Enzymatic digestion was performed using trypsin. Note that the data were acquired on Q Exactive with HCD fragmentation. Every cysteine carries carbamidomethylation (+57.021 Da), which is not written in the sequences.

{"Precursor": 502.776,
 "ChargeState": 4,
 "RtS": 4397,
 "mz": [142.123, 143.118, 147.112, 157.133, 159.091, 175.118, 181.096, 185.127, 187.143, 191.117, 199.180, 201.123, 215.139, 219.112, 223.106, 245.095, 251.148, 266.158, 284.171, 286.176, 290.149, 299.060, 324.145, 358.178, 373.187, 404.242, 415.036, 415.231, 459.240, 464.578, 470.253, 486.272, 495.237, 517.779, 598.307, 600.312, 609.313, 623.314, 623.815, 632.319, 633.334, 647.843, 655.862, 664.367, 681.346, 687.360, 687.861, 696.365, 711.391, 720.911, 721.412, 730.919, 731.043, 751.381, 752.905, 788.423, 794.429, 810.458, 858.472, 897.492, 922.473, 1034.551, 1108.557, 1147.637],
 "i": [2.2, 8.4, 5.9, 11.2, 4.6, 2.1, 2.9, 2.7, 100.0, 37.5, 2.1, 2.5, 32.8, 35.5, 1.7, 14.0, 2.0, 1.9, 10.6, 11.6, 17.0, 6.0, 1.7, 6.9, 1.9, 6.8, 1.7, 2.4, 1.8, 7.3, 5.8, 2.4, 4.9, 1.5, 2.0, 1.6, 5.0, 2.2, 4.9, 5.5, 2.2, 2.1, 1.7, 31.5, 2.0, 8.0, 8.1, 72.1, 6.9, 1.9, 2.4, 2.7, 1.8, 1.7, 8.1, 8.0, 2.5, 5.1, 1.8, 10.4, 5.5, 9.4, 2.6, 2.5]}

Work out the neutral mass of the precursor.
Result 2007.075 Da; calc: (m/z − 1.00728) × 4.

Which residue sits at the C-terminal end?
That is lysine (K).

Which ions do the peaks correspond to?
147.11 -> y1 +K | 284.17 -> y2 +H | 470.25 -> y3 +W | 598.31 -> y4 +Q | 711.39 -> y5 +L | 810.46 -> y6 +V | 897.49 -> y7 +S | 1034.55 -> y8 +H | 517.78 -> y8²⁺ | 1147.64 -> y9 +I | 647.84 -> y10²⁺ +M[Oxidation] | 696.37 -> y11²⁺ +P | 464.58 -> y11³⁺ | 752.91 -> y12²⁺ +I | 788.42 -> y13²⁺ +A | 215.14 -> b2 +TL | 286.18 -> b3 +A | 266.16 -> y2-H2O | 664.37 -> y11-CH4SO²⁺ | 687.36 -> y11-H2O²⁺ | 687.86 -> y11-NH3²⁺ | 720.91 -> y12-CH4SO²⁺ | 415.23 -> b4-H2O | 486.27 -> b5-H2O | 922.47 -> b16-H2O²⁺ | 187.14 -> a2 | 157.13 -> LA-CO internal | 185.13 -> LA internal | 191.12 -> AF-CO internal | 219.11 -> AF internal | 245.10 -> PM[Oxidation] internal | 251.15 -> IH internal | 290.15 -> AFA internal | 324.15 -> WH internal | 358.18 -> IPM[Oxidation] internal | 495.24 -> PM[Oxidation]IH internal | 159.09 -> W immonium | 721.41 -> y12-CH4SO²⁺ isotope

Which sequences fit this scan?
TLAFAIPM[Oxidation]IHSVLQWHK - 99%